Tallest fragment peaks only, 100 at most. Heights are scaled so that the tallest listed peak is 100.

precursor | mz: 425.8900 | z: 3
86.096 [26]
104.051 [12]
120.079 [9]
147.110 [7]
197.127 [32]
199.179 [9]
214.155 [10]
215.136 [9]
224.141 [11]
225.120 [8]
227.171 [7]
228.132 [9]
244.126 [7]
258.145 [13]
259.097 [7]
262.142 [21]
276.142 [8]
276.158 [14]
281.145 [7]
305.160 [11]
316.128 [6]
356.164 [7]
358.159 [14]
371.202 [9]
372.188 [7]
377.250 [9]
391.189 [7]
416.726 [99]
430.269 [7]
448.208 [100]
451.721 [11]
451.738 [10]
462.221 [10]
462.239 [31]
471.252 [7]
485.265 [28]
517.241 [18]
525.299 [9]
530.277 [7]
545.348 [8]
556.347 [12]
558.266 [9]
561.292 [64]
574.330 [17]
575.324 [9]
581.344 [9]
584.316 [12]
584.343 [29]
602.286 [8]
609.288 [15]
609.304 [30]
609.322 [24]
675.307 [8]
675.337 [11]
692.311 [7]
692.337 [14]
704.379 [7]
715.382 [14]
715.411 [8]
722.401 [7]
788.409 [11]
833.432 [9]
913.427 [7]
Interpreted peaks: {"147.110": "y1", "262.142": "y2", "391.189": "y3", "448.208": "y4", "561.292": "y5", "281.145": "y5^2", "692.337": "y6", "227.171": "b2", "485.265": "b4", "584.343": "b5", "715.382": "b6", "244.126": "y2-18", "675.307": "y6-17", "451.721": "y8-18^2", "199.179": "a2", "471.252": "int(IEEV)", "86.096": "immonium L/I", "104.051": "immonium M"}
Candidate sequences:
* LIEEVMIGEDK (prob. 99%)
Modifications: none | Theoretical neutral mass: 1274.6428 Da | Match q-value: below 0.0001 | Organism: Homo sapiens | Observed mass: 1274.648 Da

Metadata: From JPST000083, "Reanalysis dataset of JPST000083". organism=Homo sapiens. The peptides come from proteins digested with trypsin. Instrument: TripleTOF 5600.